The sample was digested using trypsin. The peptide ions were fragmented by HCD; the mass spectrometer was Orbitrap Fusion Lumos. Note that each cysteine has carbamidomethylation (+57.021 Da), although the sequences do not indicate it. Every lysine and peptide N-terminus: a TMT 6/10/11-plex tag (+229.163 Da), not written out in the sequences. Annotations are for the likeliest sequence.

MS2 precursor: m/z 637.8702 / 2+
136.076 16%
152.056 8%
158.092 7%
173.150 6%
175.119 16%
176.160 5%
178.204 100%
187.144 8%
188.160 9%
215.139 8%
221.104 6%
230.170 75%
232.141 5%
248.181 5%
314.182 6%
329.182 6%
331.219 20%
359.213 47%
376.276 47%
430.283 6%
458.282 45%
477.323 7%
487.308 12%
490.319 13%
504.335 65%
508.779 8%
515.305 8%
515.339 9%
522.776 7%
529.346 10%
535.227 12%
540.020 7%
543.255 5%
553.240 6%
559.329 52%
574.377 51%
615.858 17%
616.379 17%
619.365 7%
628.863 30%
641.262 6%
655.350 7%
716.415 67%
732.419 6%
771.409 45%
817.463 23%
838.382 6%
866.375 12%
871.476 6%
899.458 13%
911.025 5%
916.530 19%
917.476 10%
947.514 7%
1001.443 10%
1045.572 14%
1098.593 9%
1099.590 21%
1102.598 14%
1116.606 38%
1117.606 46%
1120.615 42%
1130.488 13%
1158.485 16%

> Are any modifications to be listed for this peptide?
No modification to report.

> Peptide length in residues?
7 residues long.

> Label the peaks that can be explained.
y1: 376.276
y2: 504.335
y3: 619.365
y4: 716.415
y5: 817.463
y6: 916.530
b1: 359.213
b2: 458.282
b3: 559.329
b5: 771.409
y2-NH3: 487.308
a1: 331.219
a2: 430.283
prec-H2O++: 628.863
tag ion: 230.170

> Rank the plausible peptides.
EVTPDQK (very high, 99%)

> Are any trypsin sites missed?
No, none.